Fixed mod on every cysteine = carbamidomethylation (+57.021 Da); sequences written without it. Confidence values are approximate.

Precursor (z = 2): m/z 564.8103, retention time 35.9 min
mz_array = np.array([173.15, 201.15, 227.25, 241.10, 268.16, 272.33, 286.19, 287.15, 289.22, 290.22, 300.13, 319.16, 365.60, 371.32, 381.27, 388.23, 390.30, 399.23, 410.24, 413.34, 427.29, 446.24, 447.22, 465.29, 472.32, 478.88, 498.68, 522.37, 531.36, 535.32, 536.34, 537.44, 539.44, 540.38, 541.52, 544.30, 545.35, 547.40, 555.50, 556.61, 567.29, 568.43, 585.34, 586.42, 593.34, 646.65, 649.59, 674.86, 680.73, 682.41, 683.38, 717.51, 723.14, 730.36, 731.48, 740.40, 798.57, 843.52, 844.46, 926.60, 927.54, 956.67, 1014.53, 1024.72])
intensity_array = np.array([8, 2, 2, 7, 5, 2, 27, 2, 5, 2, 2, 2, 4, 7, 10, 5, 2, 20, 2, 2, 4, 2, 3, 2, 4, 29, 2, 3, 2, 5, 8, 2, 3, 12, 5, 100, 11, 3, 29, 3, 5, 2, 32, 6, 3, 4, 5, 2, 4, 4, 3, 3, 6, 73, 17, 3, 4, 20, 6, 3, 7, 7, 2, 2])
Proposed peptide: TALLWPGAGSR
Confidence in the match: 0.99
Could also be: none in contention
Modifications: none
Formula: C51H81N15O14
Calculated monoisotopic mass: 1127.6087 Da
Measured neutral mass: 1127.606 Da
Order taken from the database: T1-A2, G9-R11
Explained peaks: y6 at 544.30; y7 at 730.36; b5 at 585.34; y9++ at 478.88; precursor-H2O++ at 555.50; b3 at 286.19; b4 at 399.23; y8 at 843.52; y7 isotope at 731.48; y6 isotope at 545.35; b4-H2O at 381.27; b2 at 173.15; a4 at 371.32; y9 at 956.67; b5 isotope at 586.42; y8 isotope at 844.46; b3-H2O at 268.16; b5-H2O at 567.29; b6 at 682.41; y5 at 447.22; y3 at 319.16; b5-H2O isotope at 568.43; y4 at 390.30

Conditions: Biological source: Trypanosoma brucei brucei TREU927. Sample details: strain: TREU927; material: affinity-purified mitoribosomal small subunit assembly intermediate. Digestion of the proteins employed trypsin. The mass spectrometer was LTQ Orbitrap Elite. The fragment scans are low resolution (about ±0.5 m/z).